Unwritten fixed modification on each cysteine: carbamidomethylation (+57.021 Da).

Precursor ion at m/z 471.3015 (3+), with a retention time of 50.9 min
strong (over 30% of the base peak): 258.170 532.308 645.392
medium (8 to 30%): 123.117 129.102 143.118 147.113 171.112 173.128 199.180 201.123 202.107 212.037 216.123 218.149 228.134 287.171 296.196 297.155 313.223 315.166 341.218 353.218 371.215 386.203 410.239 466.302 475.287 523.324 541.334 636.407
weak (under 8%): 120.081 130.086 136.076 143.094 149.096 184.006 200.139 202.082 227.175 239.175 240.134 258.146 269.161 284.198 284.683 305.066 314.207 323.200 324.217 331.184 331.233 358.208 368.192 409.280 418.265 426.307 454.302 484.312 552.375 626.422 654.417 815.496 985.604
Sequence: ISIIGLGLIGGSLAK, 99%
Elemental formula: C65H118N16O18 | Monoisotopic mass: 1410.8810 Da | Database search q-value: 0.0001 | Source protein: Prephenate dehydrogenase (Cthe_1796, A3DGD8) | Protein positions: 6-20 | Taxon: Acetivibrio thermocellus
Explained peaks: 129.102 is y1-H2O+ | 130.086 is y1-NH3+ | 143.118 is internal IG-CO | 147.113 is y1+ | 171.112 is internal IG | 173.128 is a2+ | 199.180 is internal II-CO | 200.139 is y2-H2O+ | 201.123 is b2+ | 202.082 is internal GGS | 218.149 is y2+ | 227.175 is internal II | 228.134 is internal GLG | 258.146 is y6-NH3++ | 284.198 is internal IIG | 296.196 is b3-H2O+ | 313.223 is y3-H2O+ | 314.207 is b3+ | 315.166 is internal IGGS | 323.200 is y7++ | 331.233 is y3+ | 341.218 is internal IGLG | 409.280 is b4-H2O+ | 418.265 is y4+ | 466.302 is b5-H2O+ | 475.287 is y5+ | 484.312 is b5+ | 532.308 is y6+ | 541.334 is y12-NH3++ | 626.422 is a7+ | 636.407 is b7-H2O+ | 645.392 is y7+ | 654.417 is b7+ | 815.496 is y9+ | 985.604 is y11+

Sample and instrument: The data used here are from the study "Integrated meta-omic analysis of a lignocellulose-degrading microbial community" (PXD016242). Experimental condition: organism: SEM1b microbial consortium (Ruminiclostridium thermocellum, Coprothermobacter proteolyticus, Methanothermobacter thermautotrophicus and others); material: cells from culture; medium: spruce cellulose medium; time: 13 h. Proteins were subjected to digestion with trypsin. Instrument: Q Exactive (fragmentation by HCD).